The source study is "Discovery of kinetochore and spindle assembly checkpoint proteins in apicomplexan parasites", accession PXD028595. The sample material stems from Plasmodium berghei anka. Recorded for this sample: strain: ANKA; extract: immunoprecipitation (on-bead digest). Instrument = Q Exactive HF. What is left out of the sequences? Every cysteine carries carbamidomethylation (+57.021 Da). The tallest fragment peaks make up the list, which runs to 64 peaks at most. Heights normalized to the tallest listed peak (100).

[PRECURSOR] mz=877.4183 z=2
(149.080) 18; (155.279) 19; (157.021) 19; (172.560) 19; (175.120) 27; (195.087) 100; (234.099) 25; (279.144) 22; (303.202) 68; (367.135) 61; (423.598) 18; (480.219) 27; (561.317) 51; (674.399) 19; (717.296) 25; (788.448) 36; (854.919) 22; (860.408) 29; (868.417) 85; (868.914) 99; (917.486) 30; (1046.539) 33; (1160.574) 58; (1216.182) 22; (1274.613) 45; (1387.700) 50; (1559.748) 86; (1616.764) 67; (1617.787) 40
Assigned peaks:
195.087  b(2)
868.914  precursor-NH3^2
1559.748  y(13)
868.417  precursor-H2O^2
1616.764  y(14)
367.135  b(4)
1160.574  y(9)
561.317  y(4)
1387.700  y(11)
1274.613  y(10)
1617.787  y(14) 13C
788.448  y(6)
1046.539  y(8)
917.486  y(7)
480.219  b(5)
175.120  y(1)
234.099  b(3)-H2O
674.399  y(5)
Leading candidate: HGGDLNNEENICILR 99%
Modified residues: only the fixed ones | Chemical formula: C71H116N24O26S | Theoretical neutral mass: 1752.8213 Da | Matched intensity: 77% | Bonds covered: 11 of 14 | Precursor neutral mass: 1752.822 Da | Order taken from the database: G3-D4, C12-L14